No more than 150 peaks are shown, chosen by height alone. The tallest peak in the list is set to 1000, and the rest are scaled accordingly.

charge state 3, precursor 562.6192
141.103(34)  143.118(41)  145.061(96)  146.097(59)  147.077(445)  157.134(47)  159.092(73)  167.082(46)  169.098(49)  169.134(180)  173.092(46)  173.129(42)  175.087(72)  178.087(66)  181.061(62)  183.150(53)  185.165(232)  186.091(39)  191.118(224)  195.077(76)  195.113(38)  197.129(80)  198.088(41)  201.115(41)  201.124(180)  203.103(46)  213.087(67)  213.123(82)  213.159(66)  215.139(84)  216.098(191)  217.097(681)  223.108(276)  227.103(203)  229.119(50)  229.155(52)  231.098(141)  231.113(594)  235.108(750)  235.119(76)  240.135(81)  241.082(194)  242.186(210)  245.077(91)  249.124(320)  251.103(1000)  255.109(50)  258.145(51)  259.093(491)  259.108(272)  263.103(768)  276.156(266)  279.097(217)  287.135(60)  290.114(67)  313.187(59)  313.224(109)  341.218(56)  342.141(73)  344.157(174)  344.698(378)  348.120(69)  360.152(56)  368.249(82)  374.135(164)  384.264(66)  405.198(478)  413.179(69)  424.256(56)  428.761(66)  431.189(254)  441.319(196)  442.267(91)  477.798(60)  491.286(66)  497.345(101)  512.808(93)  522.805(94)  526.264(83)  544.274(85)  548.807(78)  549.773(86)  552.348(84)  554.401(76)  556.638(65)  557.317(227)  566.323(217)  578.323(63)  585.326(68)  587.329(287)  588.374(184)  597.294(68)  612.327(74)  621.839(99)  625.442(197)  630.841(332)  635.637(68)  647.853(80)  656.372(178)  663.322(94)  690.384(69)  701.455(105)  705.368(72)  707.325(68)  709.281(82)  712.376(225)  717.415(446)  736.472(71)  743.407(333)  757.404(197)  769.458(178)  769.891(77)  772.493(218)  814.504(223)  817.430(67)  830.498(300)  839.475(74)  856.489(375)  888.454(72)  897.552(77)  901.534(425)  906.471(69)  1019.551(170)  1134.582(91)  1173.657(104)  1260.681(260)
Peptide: FDYSGSQAIKALKEE, secure
Modifications: none
Calculated mass: 1684.8308 Da
Precursor mass error: +2.9 ppm
Intensity explained: 30%
Bond coverage: 9 of 14
Protein's organism: Mus musculus
Observed mass: 1684.836 Da
Annotation: 203.103 y3 2+, 235.108 a2, 259.093 y2-H2O, 263.103 b2, 287.135 internal-SQA, 313.187 internal-QAI, 313.224 internal-AIK, 344.157 internal-GSQA, 360.152 internal-SGSQ, 384.264 internal-AIKA, 405.198 y3, 441.319 internal-KALK, 442.267 y8-H2O 2+, 578.323 y11-H2O 2+, 587.329 y11 2+, 621.839 y12-H2O 2+, 630.841 y12 2+, 705.368 b13 2+, 712.376 y13 2+, 717.415 y6, 769.891 b14 2+, 830.498 y7, 901.534 y8, 1173.657 y11, 1260.681 y12

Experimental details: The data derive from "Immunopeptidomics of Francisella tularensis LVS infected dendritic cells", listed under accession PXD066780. A protease was not used on the sample before the peptides were measured. Data were collected on Q Exactive.